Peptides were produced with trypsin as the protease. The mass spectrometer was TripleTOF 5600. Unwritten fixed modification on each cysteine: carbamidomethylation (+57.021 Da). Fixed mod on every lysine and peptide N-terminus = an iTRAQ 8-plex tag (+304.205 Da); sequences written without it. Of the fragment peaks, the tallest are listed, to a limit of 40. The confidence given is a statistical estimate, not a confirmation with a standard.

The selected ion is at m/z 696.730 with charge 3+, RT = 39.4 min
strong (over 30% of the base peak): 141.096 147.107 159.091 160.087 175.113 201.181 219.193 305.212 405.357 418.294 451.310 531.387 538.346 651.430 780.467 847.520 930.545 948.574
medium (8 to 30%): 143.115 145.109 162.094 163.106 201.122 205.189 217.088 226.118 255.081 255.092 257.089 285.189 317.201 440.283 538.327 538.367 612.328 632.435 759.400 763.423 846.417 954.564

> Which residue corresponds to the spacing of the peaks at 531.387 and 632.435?
The gap comes to 101.048. The residue that fits is threonine (T), residue mass 101.048.

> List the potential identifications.
ILTTNTWSSELSK [near certain, 99%]

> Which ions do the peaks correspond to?
  451.310 y(1)+
  538.346 y(2)+
  651.430 y(3)+
  780.467 y(4)+
  418.294 b(1)+
  531.387 b(2)+
  632.435 b(3)+
  847.520 b(5)+
  948.574 b(6)+
  612.328 y(8)-H2O++
  930.545 b(6)-H2O+
  159.091 imm(W)
  305.212 intact tag

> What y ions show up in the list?
y1, y2, y3 and y4.